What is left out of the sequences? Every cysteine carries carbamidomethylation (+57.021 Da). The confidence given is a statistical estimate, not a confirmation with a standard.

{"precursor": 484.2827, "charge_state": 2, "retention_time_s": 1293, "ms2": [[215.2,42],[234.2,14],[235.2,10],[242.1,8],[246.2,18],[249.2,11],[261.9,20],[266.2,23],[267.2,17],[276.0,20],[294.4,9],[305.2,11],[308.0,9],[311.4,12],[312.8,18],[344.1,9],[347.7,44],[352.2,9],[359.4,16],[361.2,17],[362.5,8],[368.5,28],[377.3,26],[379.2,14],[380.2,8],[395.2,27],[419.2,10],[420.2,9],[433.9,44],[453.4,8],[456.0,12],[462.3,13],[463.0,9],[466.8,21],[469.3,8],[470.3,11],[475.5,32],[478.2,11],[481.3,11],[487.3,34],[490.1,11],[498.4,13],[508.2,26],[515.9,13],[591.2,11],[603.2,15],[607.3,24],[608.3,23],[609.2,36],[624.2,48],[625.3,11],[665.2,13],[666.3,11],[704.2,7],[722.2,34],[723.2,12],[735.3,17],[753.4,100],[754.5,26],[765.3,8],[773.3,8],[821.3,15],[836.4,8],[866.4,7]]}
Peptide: TLEHQLVK
How sure: 0.99
Mass error: +1.0 ppm | Intensity explained: 48% | Bond coverage: 7 of 7 | Protein: Methylthioribulose-1-phosphate dehydratase (mtnB, O31668) | Position in protein: 202-209 | Order taken from the database: none
Matched peaks: b2 = 215.2 | y2 = 246.2 | y5^2 = 312.8 | b3 = 344.1 | y3 = 359.4 | y6^2 = 377.3 | y7^2 = 433.9 | a4 = 453.4 | precursor-18^2 = 475.5 | b4 = 481.3 | y4 = 487.3 | b5-18 = 591.2 | b5 = 609.2 | y5 = 624.2 | y5+i = 625.3 | b6-18 = 704.2 | b6 = 722.2 | b6+i = 723.2 | y6 = 753.4 | y6+i = 754.5 | b7 = 821.3 | y7 = 866.4

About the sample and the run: The sample under study is from Bacillus subtilis subsp. subtilis NCIB 3610 = ATCC 6051 = DSM 10. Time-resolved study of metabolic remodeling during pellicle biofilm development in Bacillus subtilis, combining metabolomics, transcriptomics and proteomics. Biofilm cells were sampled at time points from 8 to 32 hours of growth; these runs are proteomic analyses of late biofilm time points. Conditions of this sample: strain: NCIB 3610; material: pellicle biofilm cells; time: 28 h. Peptides were generated by digestion with trypsin. The method of fragmentation was HCD. Fragment tolerance: 0.5 m/z.